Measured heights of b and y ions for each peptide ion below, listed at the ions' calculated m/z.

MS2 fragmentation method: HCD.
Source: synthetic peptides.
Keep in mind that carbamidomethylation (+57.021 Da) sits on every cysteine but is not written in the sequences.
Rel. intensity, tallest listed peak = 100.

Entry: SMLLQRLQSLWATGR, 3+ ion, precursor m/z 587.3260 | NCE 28
Mz: 175.119, height: 1, ion: y(1)+
Mz: 219.080, height: 30, ion: b(2)+
Mz: 295.656, height: 3, ion: y(5)++
Mz: 332.164, height: 16, ion: b(3)+
Mz: 333.188, height: 3, ion: y(3)+
Mz: 365.207, height: 2, ion: b(6)++
Mz: 404.225, height: 18, ion: y(4)+
Mz: 445.248, height: 2, ion: b(4)+
Mz: 485.779, height: 2, ion: b(8)++
Mz: 529.295, height: 3, ion: b(9)++
Mz: 590.305, height: 31, ion: y(5)+
Mz: 594.336, height: 11, ion: y(10)++
Mz: 658.365, height: 45, ion: y(11)++
Mz: 678.876, height: 1, ion: b(11)++
Mz: 703.389, height: 4, ion: y(6)+
Mz: 714.907, height: 75, ion: y(12)++
Mz: 729.408, height: 2, ion: b(6)+
Mz: 771.449, height: 100, ion: y(13)++
Mz: 790.421, height: 12, ion: y(7)+
Mz: 836.969, height: 1, ion: y(14)++
Mz: 842.492, height: 2, ion: b(7)+
Mz: 918.479, height: 3, ion: y(8)+
Mz: 970.550, height: 2, ion: b(8)+
Mz: 1031.563, height: 1, ion: y(9)+
Mz: 1057.582, height: 4, ion: b(9)+
Mz: 1170.666, height: 4, ion: b(10)+

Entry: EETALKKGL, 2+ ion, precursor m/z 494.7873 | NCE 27
Mz: 132.102, height: 9, ion: y(1)+
Mz: 189.123, height: 28, ion: y(2)+
Mz: 259.092, height: 70, ion: b(2)+
Mz: 279.702, height: 2, ion: y(5)++
Mz: 315.221, height: 11, ion: y(6)++
Mz: 317.218, height: 42, ion: y(3)+
Mz: 360.140, height: 14, ion: b(3)+
Mz: 365.745, height: 98, ion: y(7)++
Mz: 400.729, height: 2, ion: b(7)++
Mz: 429.240, height: 37, ion: b(8)++
Mz: 430.266, height: 37, ion: y(8)++
Mz: 431.177, height: 10, ion: b(4)+
Mz: 445.313, height: 62, ion: y(4)+
Mz: 544.261, height: 7, ion: b(5)+
Mz: 558.397, height: 55, ion: y(5)+
Mz: 629.434, height: 50, ion: y(6)+
Mz: 730.482, height: 100, ion: y(7)+
Mz: 800.451, height: 10, ion: b(7)+
Mz: 857.473, height: 12, ion: b(8)+
Mz: 859.525, height: 3, ion: y(8)+

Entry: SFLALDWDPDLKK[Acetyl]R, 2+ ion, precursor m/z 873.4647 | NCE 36
Mz: 175.119, height: 9, ion: y(1)+
Mz: 235.108, height: 40, ion: b(2)+
Mz: 348.192, height: 33, ion: b(3)+
Mz: 419.229, height: 11, ion: b(4)+
Mz: 473.319, height: 4, ion: y(3)+
Mz: 532.313, height: 1, ion: b(5)+
Mz: 550.298, height: 2, ion: y(8)++
Mz: 586.404, height: 26, ion: y(4)+
Mz: 607.812, height: 2, ion: y(9)++
Mz: 701.430, height: 2, ion: y(5)+
Mz: 798.483, height: 100, ion: y(6)+
Mz: 913.510, height: 11, ion: y(7)+
Mz: 1099.589, height: 17, ion: y(8)+
Mz: 1214.616, height: 17, ion: y(9)+
Mz: 1327.700, height: 9, ion: y(10)+
Mz: 1398.738, height: 7, ion: y(11)+
Mz: 1511.822, height: 1, ion: y(12)+

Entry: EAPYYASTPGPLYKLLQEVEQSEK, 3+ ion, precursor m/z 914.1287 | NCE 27
Mz: 147.113, height: 3, ion: y(1)+
Mz: 201.087, height: 6, ion: b(2)+
Mz: 276.155, height: 2, ion: y(2)+
Mz: 298.140, height: 4, ion: b(3)+
Mz: 363.187, height: 6, ion: y(3)+
Mz: 461.203, height: 5, ion: b(4)+
Mz: 491.246, height: 5, ion: y(4)+
Mz: 620.289, height: 6, ion: y(5)+
Mz: 624.266, height: 8, ion: b(5)+
Mz: 665.864, height: 3, ion: y(11)++
Mz: 695.304, height: 7, ion: b(6)+
Mz: 719.357, height: 6, ion: y(6)+
Mz: 747.396, height: 2, ion: y(12)++
Mz: 782.336, height: 1, ion: b(7)+
Mz: 852.464, height: 5, ion: y(14)++
Mz: 880.975, height: 5, ion: y(15)++
Mz: 883.383, height: 2, ion: b(8)+
Mz: 929.501, height: 100, ion: y(16)++
Mz: 976.458, height: 9, ion: y(8)+
Mz: 980.025, height: 23, ion: y(17)++
Mz: 1023.541, height: 53, ion: y(18)++
Mz: 1059.060, height: 68, ion: y(19)++
Mz: 1089.542, height: 7, ion: y(9)+
Mz: 1140.592, height: 58, ion: y(20)++
Mz: 1202.626, height: 6, ion: y(10)+
Mz: 1222.123, height: 12, ion: y(21)++
Mz: 1270.650, height: 11, ion: y(22)++
Mz: 1330.721, height: 3, ion: y(11)+
Mz: 1493.785, height: 2, ion: y(12)+
Mz: 1857.996, height: 1, ion: y(16)+

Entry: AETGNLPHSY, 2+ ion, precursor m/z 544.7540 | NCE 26
Mz: 182.081, height: 2, ion: y(1)+
Mz: 201.087, height: 59, ion: b(2)+
Mz: 269.113, height: 5, ion: y(2)+
Mz: 302.135, height: 10, ion: b(3)+
Mz: 359.156, height: 1, ion: b(4)+
Mz: 406.172, height: 7, ion: y(3)+
Mz: 444.714, height: 23, ion: y(8)++
Mz: 454.217, height: 1, ion: b(9)++
Mz: 473.199, height: 2, ion: b(5)+
Mz: 503.225, height: 62, ion: y(4)+
Mz: 509.235, height: 3, ion: y(9)++
Mz: 586.283, height: 6, ion: b(6)+
Mz: 616.309, height: 16, ion: y(5)+
Mz: 730.352, height: 11, ion: y(6)+
Mz: 787.373, height: 33, ion: y(7)+
Mz: 820.395, height: 1, ion: b(8)+
Mz: 888.421, height: 100, ion: y(8)+
Mz: 1017.464, height: 2, ion: y(9)+

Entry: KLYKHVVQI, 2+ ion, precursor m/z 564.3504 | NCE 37
Mz: 132.102, height: 34, ion: y(1)+
Mz: 242.186, height: 20, ion: b(2)+
Mz: 260.160, height: 51, ion: y(2)+
Mz: 335.705, height: 14, ion: b(5)++
Mz: 359.229, height: 11, ion: y(3)+
Mz: 385.240, height: 29, ion: b(6)++
Mz: 405.250, height: 34, ion: b(3)+
Mz: 434.774, height: 23, ion: b(7)++
Mz: 498.803, height: 14, ion: b(8)++
Mz: 500.303, height: 14, ion: y(8)++
Mz: 533.345, height: 43, ion: b(4)+
Mz: 595.356, height: 26, ion: y(5)+
Mz: 670.404, height: 20, ion: b(5)+
Mz: 769.472, height: 83, ion: b(6)+
Mz: 868.540, height: 100, ion: b(7)+
Mz: 886.515, height: 34, ion: y(7)+

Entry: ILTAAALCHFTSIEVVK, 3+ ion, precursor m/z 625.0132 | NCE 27
Mz: 147.113, height: 4, ion: y(1)+
Mz: 227.175, height: 23, ion: b(2)+
Mz: 246.181, height: 4, ion: y(2)+
Mz: 328.223, height: 3, ion: b(3)+
Mz: 345.250, height: 2, ion: y(3)+
Mz: 474.292, height: 2, ion: y(4)+
Mz: 530.295, height: 2, ion: y(9)++
Mz: 610.311, height: 4, ion: y(10)++
Mz: 666.853, height: 4, ion: y(11)++
Mz: 674.408, height: 2, ion: y(6)+
Mz: 702.371, height: 12, ion: y(12)++
Mz: 737.890, height: 19, ion: y(13)++
Mz: 773.408, height: 19, ion: y(14)++
Mz: 775.456, height: 4, ion: y(7)+
Mz: 823.932, height: 100, ion: y(15)++
Mz: 880.474, height: 14, ion: y(16)++
Mz: 922.524, height: 4, ion: y(8)+
Mz: 1059.583, height: 4, ion: y(9)+
Mz: 1219.614, height: 3, ion: y(10)+
Mz: 1332.698, height: 1, ion: y(11)+

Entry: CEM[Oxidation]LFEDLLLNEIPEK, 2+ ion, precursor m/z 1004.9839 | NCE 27
Mz: 147.113, height: 5, ion: y(1)+
Mz: 276.155, height: 2, ion: y(2)+
Mz: 290.081, height: 12, ion: b(2)+
Mz: 373.208, height: 100, ion: y(3)+
Mz: 437.116, height: 38, ion: b(3)+
Mz: 486.292, height: 11, ion: y(4)+
Mz: 550.200, height: 19, ion: b(4)+
Mz: 615.335, height: 5, ion: y(5)+
Mz: 697.268, height: 9, ion: b(5)+
Mz: 729.378, height: 19, ion: y(6)+
Mz: 730.388, height: 2, ion: y(12)++
Mz: 826.311, height: 6, ion: b(6)+
Mz: 842.462, height: 20, ion: y(7)+
Mz: 860.447, height: 2, ion: y(14)++
Mz: 941.338, height: 6, ion: b(7)+
Mz: 955.546, height: 14, ion: y(8)+
Mz: 1054.422, height: 10, ion: b(8)+
Mz: 1068.630, height: 8, ion: y(9)+
Mz: 1167.506, height: 11, ion: b(9)+
Mz: 1183.657, height: 19, ion: y(10)+
Mz: 1280.590, height: 5, ion: b(10)+
Mz: 1312.699, height: 30, ion: y(11)+
Mz: 1459.768, height: 31, ion: y(12)+
Mz: 1523.676, height: 8, ion: b(12)+
Mz: 1572.852, height: 13, ion: y(13)+
Mz: 1636.760, height: 6, ion: b(13)+
Mz: 1719.887, height: 4, ion: y(14)+